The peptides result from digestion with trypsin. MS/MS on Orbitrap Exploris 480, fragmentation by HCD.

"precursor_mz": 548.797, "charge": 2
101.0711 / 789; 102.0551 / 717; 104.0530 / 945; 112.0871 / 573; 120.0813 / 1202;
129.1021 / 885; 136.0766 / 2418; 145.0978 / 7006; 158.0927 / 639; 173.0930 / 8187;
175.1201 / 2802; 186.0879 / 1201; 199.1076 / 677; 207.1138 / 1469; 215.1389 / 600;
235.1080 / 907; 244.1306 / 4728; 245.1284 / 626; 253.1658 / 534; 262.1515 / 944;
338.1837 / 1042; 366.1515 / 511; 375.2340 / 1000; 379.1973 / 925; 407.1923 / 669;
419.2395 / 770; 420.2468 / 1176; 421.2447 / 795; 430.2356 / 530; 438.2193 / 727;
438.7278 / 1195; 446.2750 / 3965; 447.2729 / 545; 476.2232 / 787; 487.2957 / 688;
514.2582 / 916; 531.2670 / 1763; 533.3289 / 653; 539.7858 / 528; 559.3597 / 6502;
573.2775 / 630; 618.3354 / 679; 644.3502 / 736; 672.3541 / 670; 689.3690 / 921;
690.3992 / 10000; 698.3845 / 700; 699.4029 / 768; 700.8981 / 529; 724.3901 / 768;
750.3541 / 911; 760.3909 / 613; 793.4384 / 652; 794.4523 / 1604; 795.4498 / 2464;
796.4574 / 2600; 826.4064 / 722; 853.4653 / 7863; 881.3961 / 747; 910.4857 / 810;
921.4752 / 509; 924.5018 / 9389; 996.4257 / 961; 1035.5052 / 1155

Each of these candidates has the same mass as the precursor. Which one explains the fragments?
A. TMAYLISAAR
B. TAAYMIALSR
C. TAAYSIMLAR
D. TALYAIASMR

Selected: B, TAAYMIALSR.

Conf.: 0.99
Peak assignments: 104.0530 imm M | 112.0871 imm R-NH3 | 136.0766 imm Y | 145.0978 a2+ | 158.0927 y1-NH3+ | 173.0930 b2+ | 175.1201 y1+ | 207.1138 internal AY-CO | 235.1080 internal AY | 244.1306 b3+ | 245.1284 y2-NH3+ | 262.1515 y2+ | 366.1515 internal AYM | 375.2340 y3+ | 379.1973 a4+ | 407.1923 b4+ | 446.2750 y4+ | 559.3597 y5+ | 690.3992 y6+ | 853.4653 y7+ | 924.5018 y8+